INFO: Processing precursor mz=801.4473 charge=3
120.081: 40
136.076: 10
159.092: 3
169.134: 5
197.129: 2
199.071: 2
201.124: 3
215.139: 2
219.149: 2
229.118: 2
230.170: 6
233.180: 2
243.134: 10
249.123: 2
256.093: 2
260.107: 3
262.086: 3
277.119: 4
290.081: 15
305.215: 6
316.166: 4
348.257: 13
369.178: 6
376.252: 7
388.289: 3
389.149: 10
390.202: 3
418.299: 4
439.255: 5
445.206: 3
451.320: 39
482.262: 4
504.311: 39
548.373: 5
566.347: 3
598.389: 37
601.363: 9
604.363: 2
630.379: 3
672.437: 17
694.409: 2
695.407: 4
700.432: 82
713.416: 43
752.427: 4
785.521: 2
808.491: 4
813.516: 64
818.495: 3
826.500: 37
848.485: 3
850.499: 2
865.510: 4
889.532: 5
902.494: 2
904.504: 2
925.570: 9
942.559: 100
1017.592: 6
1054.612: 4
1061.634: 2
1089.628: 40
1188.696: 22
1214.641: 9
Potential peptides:
#1 (+304.21)-AQPVIEFVC(+57.02)EVLDFK(+304.21) (99%)
PTMs: a TMTpro tag on the N-terminus, carbamidomethylation on C9 and a TMTpro tag on K15
Calculated mass: 2401.3213 Da
Error: -0.5 ppm
Backbone bonds with an ion: 14 of 14
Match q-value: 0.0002
Peak identities: imm. F 120.081 | internal PV-CO 169.134 | internal PV 197.129 | internal EV-CO 201.124 | internal IE-CO 215.139 | internal EV 229.118 | internal IE 243.134 | internal EF-CO 249.123 | internal VC(+57.02) 260.107 | internal C(+57.02)E-CO 262.086 | internal EF 277.119 | internal C(+57.02)E 290.081 | intact tag 305.215 | a1 348.257 | b1 376.252 | internal VC(+57.02)E 389.149 | internal IEF 390.202 | internal PVIE 439.255 | y1 451.320 | b2 504.311 | y2 598.389 | b3 601.363 | a4 672.437 | y3-H2O 695.407 | b4 700.432 | y3 713.416 | a5 785.521 | y4-H2O 808.491 | b5 813.516 | y4 826.500 | y5 925.570 | b6 942.559 | y6 1054.612 | a7 1061.634 | b7 1089.628 | b8 1188.696 | y7 1214.641

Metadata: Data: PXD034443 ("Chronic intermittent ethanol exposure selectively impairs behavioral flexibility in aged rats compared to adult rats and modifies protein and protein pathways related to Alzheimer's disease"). Organism(s): Rattus norvegicus. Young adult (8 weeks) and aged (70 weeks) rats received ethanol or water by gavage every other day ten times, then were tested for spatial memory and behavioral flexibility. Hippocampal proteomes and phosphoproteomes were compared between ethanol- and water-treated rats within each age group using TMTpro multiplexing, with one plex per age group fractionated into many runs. Experimental condition: material: hippocampus; time: young adult (8 weeks old at start); tmt mix: ethanol gavage and water gavage rats; fraction: 11. The digesting enzyme was trypsin. MS used: Q Exactive HF.